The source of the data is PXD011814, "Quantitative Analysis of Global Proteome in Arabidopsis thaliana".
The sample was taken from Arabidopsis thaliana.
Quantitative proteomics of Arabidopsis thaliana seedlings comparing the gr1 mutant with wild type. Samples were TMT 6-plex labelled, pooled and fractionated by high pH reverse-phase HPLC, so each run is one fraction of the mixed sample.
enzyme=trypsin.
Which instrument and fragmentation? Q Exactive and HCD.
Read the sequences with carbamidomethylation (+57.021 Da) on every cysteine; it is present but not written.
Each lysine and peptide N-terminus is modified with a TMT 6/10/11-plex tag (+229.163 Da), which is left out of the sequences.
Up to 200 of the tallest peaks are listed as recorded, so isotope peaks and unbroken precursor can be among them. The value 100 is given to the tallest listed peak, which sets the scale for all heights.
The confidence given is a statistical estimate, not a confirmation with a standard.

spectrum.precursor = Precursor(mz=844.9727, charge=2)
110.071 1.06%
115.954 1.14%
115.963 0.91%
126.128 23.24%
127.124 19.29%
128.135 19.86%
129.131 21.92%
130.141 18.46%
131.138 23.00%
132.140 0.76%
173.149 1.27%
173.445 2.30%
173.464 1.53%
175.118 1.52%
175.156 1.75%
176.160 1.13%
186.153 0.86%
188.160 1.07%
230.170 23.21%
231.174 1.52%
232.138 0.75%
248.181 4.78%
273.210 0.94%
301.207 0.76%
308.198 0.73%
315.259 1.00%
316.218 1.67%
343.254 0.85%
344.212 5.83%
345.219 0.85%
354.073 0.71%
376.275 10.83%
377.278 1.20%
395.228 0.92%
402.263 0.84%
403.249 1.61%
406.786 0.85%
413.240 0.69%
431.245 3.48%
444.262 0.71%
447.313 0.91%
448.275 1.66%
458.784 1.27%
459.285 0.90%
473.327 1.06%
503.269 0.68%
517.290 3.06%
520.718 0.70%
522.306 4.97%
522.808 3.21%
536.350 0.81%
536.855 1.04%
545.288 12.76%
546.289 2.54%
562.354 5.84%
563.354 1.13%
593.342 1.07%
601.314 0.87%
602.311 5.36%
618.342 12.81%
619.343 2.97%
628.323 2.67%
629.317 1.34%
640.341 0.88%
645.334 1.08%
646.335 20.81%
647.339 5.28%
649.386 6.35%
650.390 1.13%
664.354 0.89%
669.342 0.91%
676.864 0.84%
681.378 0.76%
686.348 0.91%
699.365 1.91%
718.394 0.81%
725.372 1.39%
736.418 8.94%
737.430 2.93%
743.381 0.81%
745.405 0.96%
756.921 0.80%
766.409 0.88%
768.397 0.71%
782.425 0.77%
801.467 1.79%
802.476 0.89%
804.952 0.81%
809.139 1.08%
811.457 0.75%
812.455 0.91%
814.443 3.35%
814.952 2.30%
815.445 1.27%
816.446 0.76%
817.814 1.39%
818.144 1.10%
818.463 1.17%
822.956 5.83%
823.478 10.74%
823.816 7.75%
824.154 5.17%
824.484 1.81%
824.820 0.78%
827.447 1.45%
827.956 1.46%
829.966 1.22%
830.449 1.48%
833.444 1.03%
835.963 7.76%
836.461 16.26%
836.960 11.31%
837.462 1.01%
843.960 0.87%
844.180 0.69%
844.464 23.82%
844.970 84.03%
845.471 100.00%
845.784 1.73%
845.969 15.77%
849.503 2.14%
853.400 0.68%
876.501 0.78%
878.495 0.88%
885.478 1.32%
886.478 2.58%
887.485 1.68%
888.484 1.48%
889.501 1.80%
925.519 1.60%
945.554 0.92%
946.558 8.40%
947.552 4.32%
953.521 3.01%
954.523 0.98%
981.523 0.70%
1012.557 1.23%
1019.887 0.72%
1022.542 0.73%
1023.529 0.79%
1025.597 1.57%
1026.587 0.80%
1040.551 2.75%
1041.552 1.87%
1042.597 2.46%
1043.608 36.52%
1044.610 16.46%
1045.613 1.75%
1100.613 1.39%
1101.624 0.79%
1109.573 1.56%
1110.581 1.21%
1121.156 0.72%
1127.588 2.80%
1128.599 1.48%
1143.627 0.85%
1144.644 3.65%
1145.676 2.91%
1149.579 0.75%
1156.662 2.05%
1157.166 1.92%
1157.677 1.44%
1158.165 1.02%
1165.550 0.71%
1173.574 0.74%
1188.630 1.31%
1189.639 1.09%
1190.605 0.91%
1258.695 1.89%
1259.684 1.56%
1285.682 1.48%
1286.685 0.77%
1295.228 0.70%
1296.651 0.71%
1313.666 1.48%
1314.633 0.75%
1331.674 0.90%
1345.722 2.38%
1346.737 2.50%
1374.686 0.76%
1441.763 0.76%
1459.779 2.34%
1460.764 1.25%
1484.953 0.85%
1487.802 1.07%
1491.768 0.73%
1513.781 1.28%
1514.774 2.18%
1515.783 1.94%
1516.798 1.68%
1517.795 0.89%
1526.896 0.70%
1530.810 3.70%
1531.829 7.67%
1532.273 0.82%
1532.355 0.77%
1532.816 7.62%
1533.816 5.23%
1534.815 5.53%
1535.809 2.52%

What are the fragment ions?
126.128: reporter, 127.124: reporter, 128.135: reporter, 129.131: reporter, 130.141: reporter, 131.138: reporter, 132.140: reporter iso1, 230.170: cleaved tag, 231.174: cleaved tag iso1, 308.198: int. PPL, 316.218: a1, 344.212: b1, 345.219: b1 iso1, 376.275: y1, 377.278: y1 iso1, 395.228: int. PPLS, 403.249: a2, 431.245: b2, 517.290: a3, 522.306: y7 2+, 522.808: y7 2+ iso1, 545.288: b3, 546.289: b3 iso1, 562.354: y2, 563.354: y2 iso1, 618.342: a4, 619.343: a4 iso1, 628.323: b4-H2O, 646.335: b4, 647.339: b4 iso1, 649.386: y3, 650.390: y3 iso1, 725.372: b5-H2O, 736.418: y4, 743.381: b5, 835.963: parent-H2O 2+, 836.461: parent-NH3 2+, 836.960: parent-NH3 2+ iso1, 837.462: parent-NH3 2+ iso2, 844.970: parent 2+, 845.471: parent 2+ iso1, 845.969: parent 2+ iso2, 849.503: y5, 946.558: y6, 953.521: b7, 954.523: b7 iso1, 1012.557: a8, 1022.542: b8-H2O, 1023.529: b8-NH3, 1025.597: y7-H2O, 1026.587: y7-NH3, 1040.551: b8, 1041.552: b8 iso1, 1043.608: y7, 1044.610: y7 iso1, 1045.613: y7 iso2, 1109.573: b9-H2O, 1110.581: b9-H2O iso1, 1127.588: b9, 1128.599: b9 iso1, 1144.644: y8, 1258.695: y9, 1296.651: b10-NH3, 1313.666: b10, 1345.722: y10, 1346.737: y10 iso1

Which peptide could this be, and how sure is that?
NSNTPPLSSWK (confident, 99%)

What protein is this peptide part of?
Probable aldo-keto reductase 2 (AGD2, Q84M96), residues 334 to 344; the same sequence is also encoded elsewhere (other genes: 3).

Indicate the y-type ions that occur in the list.
y1, y2, y3, y4, y5, y6, y7, y8, y9 and y10.